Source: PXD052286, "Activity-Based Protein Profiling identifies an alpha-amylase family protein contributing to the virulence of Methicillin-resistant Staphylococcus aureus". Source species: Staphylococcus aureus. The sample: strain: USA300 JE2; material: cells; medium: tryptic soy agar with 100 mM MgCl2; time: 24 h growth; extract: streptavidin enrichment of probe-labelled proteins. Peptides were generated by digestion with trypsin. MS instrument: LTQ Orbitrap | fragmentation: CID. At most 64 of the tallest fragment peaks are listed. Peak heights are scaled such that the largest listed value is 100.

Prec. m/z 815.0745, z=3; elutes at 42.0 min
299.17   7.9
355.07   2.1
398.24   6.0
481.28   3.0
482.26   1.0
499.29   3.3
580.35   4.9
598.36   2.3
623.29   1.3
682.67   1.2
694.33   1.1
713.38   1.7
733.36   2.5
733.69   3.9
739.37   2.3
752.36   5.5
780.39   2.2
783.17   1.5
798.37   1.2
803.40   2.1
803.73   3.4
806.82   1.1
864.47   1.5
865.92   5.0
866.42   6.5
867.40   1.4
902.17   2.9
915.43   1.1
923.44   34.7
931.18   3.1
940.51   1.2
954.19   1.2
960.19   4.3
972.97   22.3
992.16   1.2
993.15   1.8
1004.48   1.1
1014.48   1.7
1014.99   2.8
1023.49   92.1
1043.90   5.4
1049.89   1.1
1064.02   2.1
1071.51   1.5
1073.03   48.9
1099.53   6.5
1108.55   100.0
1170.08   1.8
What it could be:
1. NIAVTVDNLGEFVGTVEESNHAK	fairly high, 90%
Modified residues: none; Molecular formula: C105H167N29O38; Precursor error: -0.4 ppm; Explained intensity: 86%; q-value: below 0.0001; Measured neutral mass: 2442.202 Da; Residues the ladder does not order: N1-I2, N8-L9, G10-V13, T15-K23
Assignments: 1014.48 = y9, 1071.51 = y10, 752.36 = y14^2, 865.92 = y16^2, 923.44 = y17^2, 972.97 = y18^2, 1023.49 = y19^2, 1073.03 = y20^2, 1108.55 = y21^2, 739.37 = y21^3, 299.17 = b3, 398.24 = b4, 499.29 = b5, 598.36 = b6, 713.38 = b7, 940.51 = b9, 1014.99 = y19-NH3^2, 1064.02 = y20-H2O^2, 481.28 = b5-H2O, 482.26 = b5-NH3, 580.35 = b6-H2O, 866.42 = y16^2 M+1